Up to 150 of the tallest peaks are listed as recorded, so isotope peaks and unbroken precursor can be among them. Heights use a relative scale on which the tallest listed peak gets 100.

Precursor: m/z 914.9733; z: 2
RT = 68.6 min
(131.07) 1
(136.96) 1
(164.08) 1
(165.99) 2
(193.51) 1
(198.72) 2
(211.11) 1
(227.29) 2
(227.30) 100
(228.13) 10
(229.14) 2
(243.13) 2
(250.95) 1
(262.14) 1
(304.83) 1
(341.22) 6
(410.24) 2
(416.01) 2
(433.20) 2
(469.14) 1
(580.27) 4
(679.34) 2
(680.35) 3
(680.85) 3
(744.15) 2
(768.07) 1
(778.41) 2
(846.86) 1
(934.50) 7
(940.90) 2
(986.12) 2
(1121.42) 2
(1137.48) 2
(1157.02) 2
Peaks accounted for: y_2 +DK 262.14; y_4 +GN 433.20; y_5 +F 580.27; y_6 +V 679.34; y_7 +V 778.41; y_9 +GV 934.50; y_13++ 680.35; b_2 +LN 228.13; b_3 +L 341.22; b_2 13C 229.14; y_13++ 13C 680.85
Candidate peptides:
1. LNLEPDNVGVVVFGNDK, probability 99%
Molecular formula: C81H129N21O27; Intensity explained: 24%; Bonds covered: 9 of 16; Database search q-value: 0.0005; Organism: Homo sapiens; Order not fixed by the main ion series: L1-N2, P5-V8, G9-V10, G14-N15, D16-K17

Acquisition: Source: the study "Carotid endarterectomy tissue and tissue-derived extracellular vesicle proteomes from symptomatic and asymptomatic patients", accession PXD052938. The sample is from Homo sapiens. The proteins had been digested by trypsin. Instrument: Orbitrap Exploris 480, HCD.